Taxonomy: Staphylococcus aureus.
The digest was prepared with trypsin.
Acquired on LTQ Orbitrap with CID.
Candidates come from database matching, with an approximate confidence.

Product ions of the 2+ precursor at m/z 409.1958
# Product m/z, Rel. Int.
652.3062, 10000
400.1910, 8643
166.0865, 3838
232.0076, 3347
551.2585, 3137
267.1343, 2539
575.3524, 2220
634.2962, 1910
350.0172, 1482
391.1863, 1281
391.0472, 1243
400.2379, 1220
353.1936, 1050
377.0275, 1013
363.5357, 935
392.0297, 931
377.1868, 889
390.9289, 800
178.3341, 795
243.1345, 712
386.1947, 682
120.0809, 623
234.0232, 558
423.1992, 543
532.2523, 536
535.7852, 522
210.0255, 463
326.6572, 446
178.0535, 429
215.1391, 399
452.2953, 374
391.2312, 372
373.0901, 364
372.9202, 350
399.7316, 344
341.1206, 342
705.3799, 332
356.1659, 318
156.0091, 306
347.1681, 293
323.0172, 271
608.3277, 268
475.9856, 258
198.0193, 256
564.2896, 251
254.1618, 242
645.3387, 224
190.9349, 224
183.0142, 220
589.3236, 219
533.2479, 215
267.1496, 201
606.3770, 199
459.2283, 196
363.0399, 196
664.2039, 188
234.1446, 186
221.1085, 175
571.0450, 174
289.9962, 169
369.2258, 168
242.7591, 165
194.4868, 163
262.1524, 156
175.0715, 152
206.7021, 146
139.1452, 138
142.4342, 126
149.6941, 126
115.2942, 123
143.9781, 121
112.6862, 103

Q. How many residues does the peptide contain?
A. Number of residues: 8.

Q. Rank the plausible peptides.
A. DGIHGATF - 95%

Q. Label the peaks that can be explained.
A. 652.3062 b7+ | 400.1910 p-H2O++ | 166.0865 y1+ | 551.2585 b6+ | 267.1343 y2+ | 634.2962 b7-H2O+ | 377.1868 y4-H2O+ | 120.0809 imm(F) | 423.1992 b4+ | 532.2523 y5+ | 326.6572 b7++ | 645.3387 y6+ | 533.2479 b6-H2O+

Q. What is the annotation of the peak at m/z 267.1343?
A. Ion: y2+. m/z: 267.1343. Corresponds to the last 2 residues (TF), charge 1+.

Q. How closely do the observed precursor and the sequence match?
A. Referenced to the computed m/z of 409.1956, the error is +0.5 ppm.

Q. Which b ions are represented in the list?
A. b4, b6 and b7.

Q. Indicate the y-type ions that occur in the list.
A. y1, y2, y5 and y6.